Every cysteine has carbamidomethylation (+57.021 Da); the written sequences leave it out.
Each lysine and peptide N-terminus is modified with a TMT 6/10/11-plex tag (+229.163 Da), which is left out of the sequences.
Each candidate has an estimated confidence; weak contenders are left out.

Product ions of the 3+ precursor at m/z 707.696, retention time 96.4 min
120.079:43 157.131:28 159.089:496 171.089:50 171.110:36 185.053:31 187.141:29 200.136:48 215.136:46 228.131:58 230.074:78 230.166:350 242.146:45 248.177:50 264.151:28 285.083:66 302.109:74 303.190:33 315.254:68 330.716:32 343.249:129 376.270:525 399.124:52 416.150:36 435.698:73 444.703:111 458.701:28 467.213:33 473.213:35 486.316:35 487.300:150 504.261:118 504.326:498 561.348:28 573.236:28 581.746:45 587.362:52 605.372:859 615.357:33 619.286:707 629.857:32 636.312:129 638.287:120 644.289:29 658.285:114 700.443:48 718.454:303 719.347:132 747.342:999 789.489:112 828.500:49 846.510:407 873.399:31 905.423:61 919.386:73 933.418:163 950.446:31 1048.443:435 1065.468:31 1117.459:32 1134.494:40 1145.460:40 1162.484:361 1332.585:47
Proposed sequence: no confident match
Neutral mass: 2120.066 Da

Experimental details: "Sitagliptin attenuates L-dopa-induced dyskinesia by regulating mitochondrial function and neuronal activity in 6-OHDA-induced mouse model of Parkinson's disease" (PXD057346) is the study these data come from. The origin of the sample is Mus musculus. Sample details: run type: fraction series; material: striatum; mixed conditions: vehicle + L-dopa and sitagliptin + L-dopa; fraction: fraction 01. Proteins were subjected to digestion with trypsin. Fragment spectra were generated by HCD and measured on Orbitrap Exploris 240.